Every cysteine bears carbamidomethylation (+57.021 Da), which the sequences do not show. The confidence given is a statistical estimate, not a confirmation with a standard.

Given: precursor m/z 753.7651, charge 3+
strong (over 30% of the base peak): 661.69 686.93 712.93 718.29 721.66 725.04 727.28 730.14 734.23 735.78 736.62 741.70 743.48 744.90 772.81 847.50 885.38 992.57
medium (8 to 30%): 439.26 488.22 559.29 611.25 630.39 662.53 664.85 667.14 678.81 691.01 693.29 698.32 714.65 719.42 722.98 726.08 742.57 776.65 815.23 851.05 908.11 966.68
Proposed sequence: IYPSLSEVKEVSLAIAIEVAK - 0.90
Formula: C104H175N23O32
Error: -1.7 ppm
Cleavages seen: 6 of 20
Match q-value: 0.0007
Measured neutral mass: 2258.273 Da
Order taken from the database: I1-Y2, P3-E7, V8-S12, L13-A14, I17-K21
Annotated peaks: 559.29: y(5); 630.39: y(6) +A; 743.48: y(7) +I; 735.78: y(14)²⁺; 992.57: y(19)²⁺; 667.14: b(12)²⁺; 851.05: b(16)²⁺

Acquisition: The sample comes from Pieris rapae rapae. Conditions of this sample: health: wild-caught adult male. Digestion was done with trypsin. MS/MS on Orbitrap Fusion Lumos, fragmentation by CID. MS2 resolution: low (0.5 m/z tolerance).